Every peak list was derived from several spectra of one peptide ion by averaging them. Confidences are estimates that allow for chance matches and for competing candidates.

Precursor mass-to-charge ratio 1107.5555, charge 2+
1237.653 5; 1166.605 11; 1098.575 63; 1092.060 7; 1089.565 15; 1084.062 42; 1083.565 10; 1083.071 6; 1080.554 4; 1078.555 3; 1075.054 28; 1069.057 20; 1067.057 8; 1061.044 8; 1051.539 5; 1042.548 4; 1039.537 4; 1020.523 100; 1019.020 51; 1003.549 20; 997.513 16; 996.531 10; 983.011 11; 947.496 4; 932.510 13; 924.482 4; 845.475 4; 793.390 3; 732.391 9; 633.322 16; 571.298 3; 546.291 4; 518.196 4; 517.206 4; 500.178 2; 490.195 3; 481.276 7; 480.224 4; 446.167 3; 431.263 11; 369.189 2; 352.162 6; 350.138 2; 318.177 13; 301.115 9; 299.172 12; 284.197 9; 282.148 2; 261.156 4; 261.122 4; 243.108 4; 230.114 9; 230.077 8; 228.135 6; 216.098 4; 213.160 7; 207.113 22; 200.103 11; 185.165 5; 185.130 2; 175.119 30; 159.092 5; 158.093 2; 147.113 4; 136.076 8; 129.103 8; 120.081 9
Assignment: TVGGAKSFNDAYASLVSDIGNK (99%)
Mods: none; Formula: C96H152N26O34; Intensity explained: 20%; Protein: Flagellar hook-associated protein 1 (flgK, P33235); Taxon: Escherichia coli; Residues whose order the peaks leave open: T1-D10
Identified fragments: 147.113 is y1, 261.156 is y2, 318.177 is y3, 431.263 is y4, 546.291 is y5, 633.322 is y6, 732.391 is y7, 845.475 is y8, 932.510 is y9, 1003.549 is y10, 1166.605 is y11, 1237.653 is y12, 129.103 is y1-H2O, 301.115 is internal NDA, 350.138 is internal DAY, 120.081 is imm(F), 136.076 is imm(Y)

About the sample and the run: Sample: Escherichia coli. MS2 fragmentation method: HCD.